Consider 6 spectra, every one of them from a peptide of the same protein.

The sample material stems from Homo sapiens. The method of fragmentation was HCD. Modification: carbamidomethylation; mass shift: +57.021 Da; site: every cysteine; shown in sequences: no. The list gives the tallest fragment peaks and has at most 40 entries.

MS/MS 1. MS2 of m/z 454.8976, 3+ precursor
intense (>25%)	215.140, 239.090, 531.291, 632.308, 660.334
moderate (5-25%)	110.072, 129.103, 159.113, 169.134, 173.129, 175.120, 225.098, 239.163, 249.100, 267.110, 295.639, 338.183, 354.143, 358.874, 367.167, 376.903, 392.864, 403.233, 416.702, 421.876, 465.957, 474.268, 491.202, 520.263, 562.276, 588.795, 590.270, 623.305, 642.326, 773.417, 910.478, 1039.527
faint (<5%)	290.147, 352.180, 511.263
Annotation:
| m/z | ion |
|---|---|
| 531.291 | y5 |
| 660.334 | y6 |
| 632.308 | y11++ |
| 175.120 | y1 |
| 421.876 | y11+++ |
| 910.478 | y8 |
| 590.270 | b5 |
| 773.417 | y7 |
| 588.795 | y10++ |
| 392.864 | y10+++ |
| 225.098 | SH internal |
| 267.110 | HE internal |
| 159.113 | a2 |
| 1039.527 | y9 |
| 110.072 | imm H |
| 491.202 | SHEH internal |
| 623.305 | y11-H2O++ |
| 354.143 | SHE internal |
| 403.233 | y3 |
| 295.639 | b5++ |
| 642.326 | y6-H2O |
| 520.263 | y9++ |
| 562.276 | a5 |
| 249.100 | HE-H2O internal |
| 416.702 | b7++ |
| 474.268 | y4 |
| 511.263 | y9-H2O++ |
| 352.180 | b6++ |
| 290.147 | y2 |
Possible identities:
#1 VSHEHLEGALDR - 99%

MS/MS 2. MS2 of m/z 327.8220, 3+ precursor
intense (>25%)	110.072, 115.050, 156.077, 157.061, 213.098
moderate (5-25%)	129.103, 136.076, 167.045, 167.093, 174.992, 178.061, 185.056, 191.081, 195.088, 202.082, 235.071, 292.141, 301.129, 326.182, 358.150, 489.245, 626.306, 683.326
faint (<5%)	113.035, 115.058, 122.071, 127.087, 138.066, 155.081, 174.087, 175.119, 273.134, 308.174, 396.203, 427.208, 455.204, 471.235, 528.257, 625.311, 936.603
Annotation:
| m/z | ion |
|---|---|
| 110.072 | imm H |
| 156.077 | y1 |
| 213.098 | y2 |
| 202.082 | b2 |
| 195.088 | y2-H2O |
| 489.245 | y4 |
| 136.076 | imm Y |
| 326.182 | y3 |
| 185.056 | b2-NH3 |
| 683.326 | y6 |
| 358.150 | GHY internal |
| 626.306 | y5 |
| 292.141 | PGH internal |
| 301.129 | HY internal |
| 155.081 | PG internal |
| 127.087 | PG-CO internal |
| 471.235 | y4-H2O |
| 625.311 | PGHYLG internal |
| 455.204 | PGHY internal |
| 174.087 | a2 |
| 138.066 | y1-H2O |
| 273.134 | HY-CO internal |
| 308.174 | y3-H2O |
Possible identities:
#1 SNPGHYLGH - 99%

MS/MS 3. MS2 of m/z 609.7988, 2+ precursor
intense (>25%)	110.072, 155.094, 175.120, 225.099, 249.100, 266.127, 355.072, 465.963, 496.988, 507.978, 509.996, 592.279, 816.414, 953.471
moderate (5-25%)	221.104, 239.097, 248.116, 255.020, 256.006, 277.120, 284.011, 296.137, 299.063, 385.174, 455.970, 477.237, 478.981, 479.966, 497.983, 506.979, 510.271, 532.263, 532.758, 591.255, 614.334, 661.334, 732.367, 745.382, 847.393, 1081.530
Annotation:
| m/z | ion |
|---|---|
| 953.471 | y7 |
| 266.127 | b2 |
| 110.072 | imm H |
| 816.414 | y6 |
| 249.100 | b2-NH3 |
| 175.120 | y1 |
| 385.174 | b3-H2O |
| 532.758 | y8-NH3++ |
| 248.116 | b2-H2O |
| 745.382 | y5 |
| 1081.530 | y8 |
| 477.237 | y7++ |
| 614.334 | y4 |
Possible identities:
#1 HQHAMYYLR - 99%

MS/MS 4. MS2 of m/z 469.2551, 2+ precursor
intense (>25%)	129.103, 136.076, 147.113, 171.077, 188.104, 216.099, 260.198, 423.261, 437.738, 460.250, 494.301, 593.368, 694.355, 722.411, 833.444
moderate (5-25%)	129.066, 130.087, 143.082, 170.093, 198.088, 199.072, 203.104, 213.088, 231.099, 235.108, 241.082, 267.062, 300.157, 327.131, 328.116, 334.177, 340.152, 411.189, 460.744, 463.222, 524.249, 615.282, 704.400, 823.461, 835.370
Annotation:
| m/z | ion |
|---|---|
| 593.368 | y5 |
| 722.411 | y6 |
| 494.301 | y4 |
| 188.104 | a2 |
| 147.113 | y1 |
| 216.099 | b2 |
| 260.198 | y2 |
| 423.261 | y3 |
| 129.103 | y1-H2O |
| 136.076 | imm Y |
| 460.250 | precursor-H2O++ |
| 130.087 | y1-NH3 |
| 460.744 | precursor-NH3++ |
| 704.400 | y6-H2O |
| 823.461 | y7 |
| 334.177 | VAY internal |
| 203.104 | TE-CO internal |
| 463.222 | EVAY internal |
| 300.157 | EVA internal |
| 327.131 | b3-H2O |
| 213.088 | TE-H2O internal |
| 231.099 | TE internal |
| 198.088 | b2-H2O |
| 199.072 | b2-NH3 |
| 235.108 | AY internal |
| 328.116 | b3-NH3 |
Possible identities:
#1 NTEVAYLK - 99%

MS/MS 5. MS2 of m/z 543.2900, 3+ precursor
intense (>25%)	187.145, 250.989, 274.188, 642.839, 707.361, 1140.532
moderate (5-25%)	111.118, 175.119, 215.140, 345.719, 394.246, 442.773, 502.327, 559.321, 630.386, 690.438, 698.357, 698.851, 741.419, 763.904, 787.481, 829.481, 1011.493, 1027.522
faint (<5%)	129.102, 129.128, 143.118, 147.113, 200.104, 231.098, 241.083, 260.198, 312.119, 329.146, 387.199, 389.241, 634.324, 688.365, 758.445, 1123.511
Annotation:
| m/z | ion |
|---|---|
| 707.361 | y12++ |
| 187.145 | a2 |
| 274.188 | y2 |
| 642.839 | y11++ |
| 215.140 | b2 |
| 698.357 | y12-H2O++ |
| 698.851 | y12-NH3++ |
| 763.904 | y13++ |
| 559.321 | y5 |
| 175.119 | y1 |
| 1027.522 | y9 |
| 231.098 | ET internal |
| 387.199 | ETR internal |
| 688.365 | y6 |
| 634.324 | y11-NH3++ |
Possible identities:
#1 TLETRPNQEGIDVR - 90%

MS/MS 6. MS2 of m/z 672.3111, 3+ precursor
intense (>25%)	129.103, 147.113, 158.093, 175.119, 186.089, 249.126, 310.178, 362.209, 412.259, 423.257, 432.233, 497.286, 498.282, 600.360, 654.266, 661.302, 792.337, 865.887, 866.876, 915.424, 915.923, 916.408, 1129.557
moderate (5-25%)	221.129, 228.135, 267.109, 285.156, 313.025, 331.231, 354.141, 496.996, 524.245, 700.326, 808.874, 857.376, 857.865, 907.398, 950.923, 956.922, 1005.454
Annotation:
| m/z | ion |
|---|---|
| 915.923 | y15++ isotope |
| 158.093 | a2 |
| 865.887 | y14++ |
| 915.424 | y15++ |
| 186.089 | b2 |
| 661.302 | y5 |
| 792.337 | y6 |
| 432.233 | y3 |
| 175.119 | y1 |
| 1005.454 | y8 |
| 950.923 | y16++ |
| 857.376 | y14-NH3++ |
| 524.245 | EHEK internal |
| 285.156 | b3 |
| 700.326 | y11++ |
| 354.141 | SEH internal |
Possible identities:
#1 NAVDSEHEKNVMNDAWR - 99%

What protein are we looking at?
Insulin-degrading enzyme (IDE, P14735).

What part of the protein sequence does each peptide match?
VSHEHLEGALDR (153-164), NAVDSEHEKNVMNDAWR (184-200), TLETRPNQEGIDVR (225-238), SNPGHYLGH (328-336), HQHAMYYLR (679-687), NTEVAYLK (922-929).

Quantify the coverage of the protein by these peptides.
69 of its 1019 residues (7%).